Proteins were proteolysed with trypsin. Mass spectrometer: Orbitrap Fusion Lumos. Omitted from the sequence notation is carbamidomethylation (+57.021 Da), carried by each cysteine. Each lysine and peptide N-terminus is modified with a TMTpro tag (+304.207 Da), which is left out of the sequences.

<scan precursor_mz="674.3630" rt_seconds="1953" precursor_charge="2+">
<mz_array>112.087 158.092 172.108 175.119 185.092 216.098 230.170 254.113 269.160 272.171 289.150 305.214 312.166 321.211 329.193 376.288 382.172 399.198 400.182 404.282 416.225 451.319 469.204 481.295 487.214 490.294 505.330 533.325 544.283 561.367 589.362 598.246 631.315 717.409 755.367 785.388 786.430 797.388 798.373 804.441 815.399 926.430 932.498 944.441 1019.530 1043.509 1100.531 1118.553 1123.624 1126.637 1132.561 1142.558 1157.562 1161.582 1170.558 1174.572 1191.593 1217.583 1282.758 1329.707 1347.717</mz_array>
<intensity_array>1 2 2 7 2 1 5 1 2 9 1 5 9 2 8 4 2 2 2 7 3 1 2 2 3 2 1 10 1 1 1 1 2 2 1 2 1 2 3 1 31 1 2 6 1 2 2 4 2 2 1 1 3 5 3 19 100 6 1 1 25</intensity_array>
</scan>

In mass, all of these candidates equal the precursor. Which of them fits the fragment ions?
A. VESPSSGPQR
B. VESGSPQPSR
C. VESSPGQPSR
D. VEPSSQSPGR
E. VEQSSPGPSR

It is D, VEPSSQSPGR.

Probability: 0.99
Labelled peaks: [(112.087, "immonium R-NH3"), (158.092, "y1-NH3"), (175.119, "y1"), (305.214, "tag ion"), (312.166, "y3-NH3"), (329.193, "y3"), (376.288, "a1"), (399.198, "y4-NH3"), (400.182, "internal-PSSQ"), (404.282, "b1"), (416.225, "y4"), (487.214, "internal-PSSQS"), (505.330, "a2"), (533.325, "b2"), (544.283, "y5"), (631.315, "y6"), (717.409, "b4"), (786.430, "b5-H2O"), (797.388, "y8-H2O"), (798.373, "y8-NH3"), (804.441, "b5"), (815.399, "y8"), (926.430, "y9-H2O"), (932.498, "b6"), (944.441, "y9"), (1019.530, "b7"), (1347.717, "precursor")]